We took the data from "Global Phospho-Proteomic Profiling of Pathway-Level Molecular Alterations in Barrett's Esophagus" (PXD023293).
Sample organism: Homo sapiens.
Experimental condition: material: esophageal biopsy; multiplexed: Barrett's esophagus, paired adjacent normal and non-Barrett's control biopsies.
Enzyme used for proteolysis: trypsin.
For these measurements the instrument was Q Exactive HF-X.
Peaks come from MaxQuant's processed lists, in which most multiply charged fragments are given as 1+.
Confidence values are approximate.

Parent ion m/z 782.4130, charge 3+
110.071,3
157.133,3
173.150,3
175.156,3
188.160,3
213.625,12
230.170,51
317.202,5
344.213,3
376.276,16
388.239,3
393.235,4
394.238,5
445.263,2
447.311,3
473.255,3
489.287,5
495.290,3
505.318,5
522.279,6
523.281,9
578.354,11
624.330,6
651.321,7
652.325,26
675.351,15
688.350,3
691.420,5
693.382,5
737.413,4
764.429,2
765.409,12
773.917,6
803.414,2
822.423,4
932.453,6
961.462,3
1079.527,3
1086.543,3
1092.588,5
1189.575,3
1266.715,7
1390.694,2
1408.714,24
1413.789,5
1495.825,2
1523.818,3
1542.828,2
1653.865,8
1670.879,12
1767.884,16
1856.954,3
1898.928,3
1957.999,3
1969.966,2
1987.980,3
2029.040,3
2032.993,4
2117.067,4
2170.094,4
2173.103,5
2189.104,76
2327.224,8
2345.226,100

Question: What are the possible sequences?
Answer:
1) [TMT6plex]-SATADQEFSK[TMT6plex]EDMAK[TMT6plex]: 99%

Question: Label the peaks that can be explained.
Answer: y1 (376.276); y2 (447.311); y3 (578.354); y4 (693.382); y5 (822.423); y7 (1266.715); y8 (1413.789); y9 (1542.828); y10 (1670.879); y12 (1856.954); y13 (1957.999); y14 (2029.040); b1 (317.202); b2 (388.239); b3 (489.287); b5 (675.351); b6 (803.414); b7 (932.453); b8 (1079.527); b10 (1523.818); b12 (1767.884); b13 (1898.928); b14 (1969.966); y10-NH3 (1653.865); a10 (1495.825); parent (2345.226); tag ion (230.170)

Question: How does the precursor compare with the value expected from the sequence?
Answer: Against the calculated m/z of 782.4136, the error is -0.7 ppm.

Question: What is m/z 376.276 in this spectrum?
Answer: The peak at m/z 376.276 is y1: the last residue (K), charge 1+.

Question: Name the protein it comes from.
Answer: 4'-phosphopantetheine phosphatase (PANK4, Q9NVE7), residues 279 to 293.

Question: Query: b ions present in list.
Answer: b1, b2, b3, b5, b6, b7, b8, b10, b12, b13 and b14.